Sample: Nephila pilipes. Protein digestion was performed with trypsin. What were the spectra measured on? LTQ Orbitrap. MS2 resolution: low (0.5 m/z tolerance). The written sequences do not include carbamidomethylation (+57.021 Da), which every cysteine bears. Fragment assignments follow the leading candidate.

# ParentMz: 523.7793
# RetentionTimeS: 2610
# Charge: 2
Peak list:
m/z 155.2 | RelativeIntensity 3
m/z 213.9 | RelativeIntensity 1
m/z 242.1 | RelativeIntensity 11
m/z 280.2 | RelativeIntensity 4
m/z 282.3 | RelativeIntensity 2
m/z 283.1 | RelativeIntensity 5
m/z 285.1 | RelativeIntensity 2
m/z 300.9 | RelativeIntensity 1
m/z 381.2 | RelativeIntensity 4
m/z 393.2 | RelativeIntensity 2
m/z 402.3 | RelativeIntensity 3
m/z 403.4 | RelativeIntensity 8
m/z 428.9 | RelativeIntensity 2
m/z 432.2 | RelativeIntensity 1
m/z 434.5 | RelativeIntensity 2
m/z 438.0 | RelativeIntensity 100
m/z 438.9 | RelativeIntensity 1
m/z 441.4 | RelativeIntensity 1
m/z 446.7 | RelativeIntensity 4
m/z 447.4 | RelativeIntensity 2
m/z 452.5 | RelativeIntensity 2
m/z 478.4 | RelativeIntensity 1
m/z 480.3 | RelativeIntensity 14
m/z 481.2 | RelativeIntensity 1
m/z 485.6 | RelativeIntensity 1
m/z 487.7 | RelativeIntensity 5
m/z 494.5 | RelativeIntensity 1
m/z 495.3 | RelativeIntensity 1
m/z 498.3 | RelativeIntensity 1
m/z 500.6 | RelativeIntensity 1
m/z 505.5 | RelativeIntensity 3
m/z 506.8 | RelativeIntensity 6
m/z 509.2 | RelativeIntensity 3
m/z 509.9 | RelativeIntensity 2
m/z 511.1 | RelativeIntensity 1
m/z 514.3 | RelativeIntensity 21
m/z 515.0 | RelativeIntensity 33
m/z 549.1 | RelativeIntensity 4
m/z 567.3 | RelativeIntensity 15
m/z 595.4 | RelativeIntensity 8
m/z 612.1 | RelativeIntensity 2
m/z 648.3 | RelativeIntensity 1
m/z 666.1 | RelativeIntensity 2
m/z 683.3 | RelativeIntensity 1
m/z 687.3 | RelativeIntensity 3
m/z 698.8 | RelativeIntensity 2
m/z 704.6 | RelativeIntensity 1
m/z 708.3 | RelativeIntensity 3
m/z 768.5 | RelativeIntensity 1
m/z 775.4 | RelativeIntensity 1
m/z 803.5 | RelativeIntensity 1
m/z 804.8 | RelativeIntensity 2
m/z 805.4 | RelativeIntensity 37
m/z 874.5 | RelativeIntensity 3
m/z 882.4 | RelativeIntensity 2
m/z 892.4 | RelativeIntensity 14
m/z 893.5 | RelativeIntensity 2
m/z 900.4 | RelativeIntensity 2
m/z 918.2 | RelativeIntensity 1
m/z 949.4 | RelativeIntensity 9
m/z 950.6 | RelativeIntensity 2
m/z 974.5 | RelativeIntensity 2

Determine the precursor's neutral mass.
1045.544 Da, which is the difference m/z − 1.00728 multiplied by 2.

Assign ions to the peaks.
y3 381.2, y4 480.3, y5 595.4, y6 708.3, y7 805.4, y7++ 403.4, y8 892.4, y8++ 446.7, y9 949.4, b2 155.2, b3 242.1, b6 567.3, y8-H2O 874.5, y8-H2O++ 438.0, b6-H2O 549.1, b9-H2O 882.4, p-H2O++ 515.0, y4 13C 481.2, y8 13C 893.5, y9 13C 950.6

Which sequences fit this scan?
PGSPIDVYAK (confidence 99%)

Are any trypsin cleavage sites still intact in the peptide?
No missed sites.

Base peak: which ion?
mz=438.0; ion=y8-H2O++; description=the last 8 residues (SPIDVYAK), charge 2+ after loss of water

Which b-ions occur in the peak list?
b2, b3 and b6.